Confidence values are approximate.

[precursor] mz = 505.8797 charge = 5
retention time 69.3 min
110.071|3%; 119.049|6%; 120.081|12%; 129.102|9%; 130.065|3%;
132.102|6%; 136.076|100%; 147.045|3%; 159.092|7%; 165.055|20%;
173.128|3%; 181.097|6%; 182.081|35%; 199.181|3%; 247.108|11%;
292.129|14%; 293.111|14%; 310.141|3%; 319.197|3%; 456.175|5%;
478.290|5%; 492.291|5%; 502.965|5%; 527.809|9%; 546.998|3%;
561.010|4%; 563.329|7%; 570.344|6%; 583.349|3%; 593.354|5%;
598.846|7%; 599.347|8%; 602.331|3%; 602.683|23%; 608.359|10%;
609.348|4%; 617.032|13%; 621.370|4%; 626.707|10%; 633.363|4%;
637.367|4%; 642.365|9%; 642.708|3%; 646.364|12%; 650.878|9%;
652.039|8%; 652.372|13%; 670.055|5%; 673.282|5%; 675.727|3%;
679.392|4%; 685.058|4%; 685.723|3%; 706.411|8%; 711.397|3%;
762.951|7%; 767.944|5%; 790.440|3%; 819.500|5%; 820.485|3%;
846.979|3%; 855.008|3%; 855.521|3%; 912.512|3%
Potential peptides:
* RNKERISVAAASKLLANMVYQY | 99%
Calculated monoisotopic mass: 2524.3584 Da; Mass error: +1.5 ppm; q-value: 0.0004; From protein: Proteasome subunit beta type-5 (PSMB5, P28074); Neutral mass: 2524.362 Da; Residues the ladder does not order: R1-V8
Fragment ions: Imm-Y at 136.076; y1 at 182.081; y2-H2O at 292.129; y2-NH3 at 293.111; b18+++ iso1 at 652.372; b17+++ at 608.359; b12++ at 642.365; b9++ at 527.809; b11++ iso1 at 599.347; b18+++ at 652.039; b13++ at 706.411; b10++ at 563.329; b14++ at 762.951; b11++ at 598.846; b16+++ at 570.344; y3-NH3 at 456.175; b15++ at 819.500; b8++ at 492.291; b19+++ at 685.058; b12-H2O++ at 633.363; b16++ at 855.008; y2 at 310.141

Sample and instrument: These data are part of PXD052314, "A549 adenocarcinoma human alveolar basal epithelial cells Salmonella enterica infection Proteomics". The study's record names Escherichia coli and Homo sapiens. Experimental condition: strain: A549; material: cells. Enzyme field: none; sample not digested. Spectra were recorded on Orbitrap Exploris 480 using HCD fragmentation.